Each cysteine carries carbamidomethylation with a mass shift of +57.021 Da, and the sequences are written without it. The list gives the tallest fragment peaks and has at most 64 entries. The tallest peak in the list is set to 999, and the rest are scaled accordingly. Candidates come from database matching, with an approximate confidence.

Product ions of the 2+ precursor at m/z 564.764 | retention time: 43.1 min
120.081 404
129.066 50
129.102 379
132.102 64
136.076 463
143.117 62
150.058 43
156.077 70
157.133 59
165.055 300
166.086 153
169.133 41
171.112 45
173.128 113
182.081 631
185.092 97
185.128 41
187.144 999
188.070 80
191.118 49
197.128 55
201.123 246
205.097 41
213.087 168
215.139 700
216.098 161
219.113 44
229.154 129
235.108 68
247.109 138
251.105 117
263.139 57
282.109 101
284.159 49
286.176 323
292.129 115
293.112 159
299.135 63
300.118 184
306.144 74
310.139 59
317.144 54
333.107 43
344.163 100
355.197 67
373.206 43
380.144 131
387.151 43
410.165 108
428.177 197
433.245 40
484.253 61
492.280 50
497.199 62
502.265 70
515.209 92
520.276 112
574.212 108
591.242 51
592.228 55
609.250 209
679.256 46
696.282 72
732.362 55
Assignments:
| m/z | ion |
|---|---|
| 182.081 | y(1) |
| 310.139 | y(2) |
| 609.250 | y(5) |
| 696.282 | y(6) |
| 215.139 | b(2) |
| 286.176 | b(3) |
| 433.245 | b(4) |
| 520.276 | b(5) |
| 732.362 | b(7) |
| 292.129 | y(2)-H2O |
| 293.112 | y(2)-NH3 |
| 380.144 | y(3)-NH3 |
| 591.242 | y(5)-H2O |
| 592.228 | y(5)-NH3 |
| 679.256 | y(6)-NH3 |
| 197.128 | b(2)-H2O |
| 502.265 | b(5)-H2O |
| 187.144 | a(2) |
| 492.280 | a(5) |
| 157.133 | int(LA-CO) |
| 185.092 | int(SP) |
| 185.128 | int(LA) |
| 191.118 | int(AF-CO) |
| 213.087 | int(PD) |
| 216.098 | int(SQ) |
| 219.113 | int(AF) |
| 235.108 | int(FS) |
| 282.109 | int(SPD-H2O) |
| 300.118 | int(SPD) |
| 306.144 | int(AFS) |
| 387.151 | int(SPDS) |
| 428.177 | int(PDSQ) |
| 120.081 | immonium F |
| 136.076 | immonium Y |
Best match: TLAFSPDSQY (confidence 0.99)
Chemical formula: C51H73N11O18; Intensity explained: 67%; Cleavages seen: 7 of 9; Taxon: Homo sapiens; Observed mass: 1127.513 Da

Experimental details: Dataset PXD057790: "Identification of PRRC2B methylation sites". The sample was taken from Homo sapiens. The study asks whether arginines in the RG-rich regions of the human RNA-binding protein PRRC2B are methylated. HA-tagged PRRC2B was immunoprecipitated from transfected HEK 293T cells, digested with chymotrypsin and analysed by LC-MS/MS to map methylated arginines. Experimental condition: strain: HEK 293T; extract: chymotrypsin digest. The protein sample was treated with chymotrypsin for digestion. Instrument: Q Exactive (fragmentation by HCD).